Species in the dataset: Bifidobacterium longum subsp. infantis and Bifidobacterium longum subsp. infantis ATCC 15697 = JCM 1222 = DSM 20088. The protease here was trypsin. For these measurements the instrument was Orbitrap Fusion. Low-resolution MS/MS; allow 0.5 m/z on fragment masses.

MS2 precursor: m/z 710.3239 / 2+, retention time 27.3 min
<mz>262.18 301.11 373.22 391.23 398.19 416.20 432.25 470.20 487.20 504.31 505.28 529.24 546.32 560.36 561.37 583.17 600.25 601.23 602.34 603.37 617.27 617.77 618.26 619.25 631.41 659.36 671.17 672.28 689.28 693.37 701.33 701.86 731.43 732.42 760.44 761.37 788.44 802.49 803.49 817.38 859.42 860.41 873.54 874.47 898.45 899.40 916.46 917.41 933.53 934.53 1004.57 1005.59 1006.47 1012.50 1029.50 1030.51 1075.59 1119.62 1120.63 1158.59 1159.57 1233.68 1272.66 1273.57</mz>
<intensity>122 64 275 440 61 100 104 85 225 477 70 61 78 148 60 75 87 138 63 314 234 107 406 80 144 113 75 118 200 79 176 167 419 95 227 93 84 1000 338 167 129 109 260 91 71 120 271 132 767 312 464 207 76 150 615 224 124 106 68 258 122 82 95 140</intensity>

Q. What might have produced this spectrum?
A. GENDAMAQVLEDK (99%)

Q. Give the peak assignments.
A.
* 802.49 = y7
* 933.53 = y8
* 1029.50 = b10
* 504.31 = y4
* 1004.57 = y9
* 391.23 = y3
* 731.43 = y6
* 618.26 = b6
* 803.49 = y7 13C
* 603.37 = y5
* 934.53 = y8 13C
* 373.22 = y3-H2O
* 916.46 = b9
* 1158.59 = b11
* 617.27 = y11++
* 487.20 = b5
* 1030.51 = b10 13C
* 1005.59 = y9 13C
* 689.28 = b7
* 701.33 = precursor-H2O++
* 817.38 = b8
* 1012.50 = b10-NH3
* 560.36 = y10++
* 1273.57 = b12
* 601.23 = b6-NH3
* 917.41 = b9 13C
* 1159.57 = b11 13C
* 262.18 = y2
* 899.40 = b9-NH3
* 672.28 = b7-NH3
* 1119.62 = y10
* 416.20 = b4
* 732.42 = y6 13C
* 600.25 = b6-H2O
* 470.20 = b5-NH3
* 1233.68 = y11
* 619.25 = b6 13C
* 671.17 = b7-H2O
* 898.45 = b9-H2O
* 505.28 = y4 13C
* 1120.63 = y10 13C
* 301.11 = b3
* 602.34 = b6-NH3 13C
* 398.19 = b4-H2O

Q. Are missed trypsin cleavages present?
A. None were missed.

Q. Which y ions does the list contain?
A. y2, y3, y4, y5, y6, y7, y8, y9, y10 and y11.

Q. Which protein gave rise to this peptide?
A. FeS assembly protein SufD (Blon_1593, B7GS92, Bifidobacterium longum), residues 399 to 411.

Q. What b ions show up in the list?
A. b3, b4, b5, b6, b7, b8, b9, b10, b11 and b12.